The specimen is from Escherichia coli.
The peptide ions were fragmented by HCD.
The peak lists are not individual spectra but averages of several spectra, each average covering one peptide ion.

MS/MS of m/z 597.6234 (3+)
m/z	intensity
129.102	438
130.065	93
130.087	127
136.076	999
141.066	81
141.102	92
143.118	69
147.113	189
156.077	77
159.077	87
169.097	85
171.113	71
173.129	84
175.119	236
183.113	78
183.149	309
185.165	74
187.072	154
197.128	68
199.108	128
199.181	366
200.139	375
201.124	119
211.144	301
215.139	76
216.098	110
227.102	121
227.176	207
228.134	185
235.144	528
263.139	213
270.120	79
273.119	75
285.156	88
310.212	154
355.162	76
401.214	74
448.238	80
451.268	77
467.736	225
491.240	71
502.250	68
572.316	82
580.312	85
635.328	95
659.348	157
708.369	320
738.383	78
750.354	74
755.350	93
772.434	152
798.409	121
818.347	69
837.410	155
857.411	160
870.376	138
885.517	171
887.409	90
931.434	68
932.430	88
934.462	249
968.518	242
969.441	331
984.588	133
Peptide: ADSQPLSGTPEGAEYLR
Est. probability: 90%
Alternatives: none
PTMs: none
Chemical formula: C76H119N21O29
Share of listed intensity explained: 26%
Stretches of unproven order: A1-D2, S3-T9, G12-A13, Y15-L16
Assigned peaks: imm Y (136.076), a2 (159.077), y1 (175.119), b2 (187.072), PEGA internal (355.162), y3 (451.268), y8++ (467.736), y4 (580.312), y6 (708.369), y7 (837.410), y8 (934.462)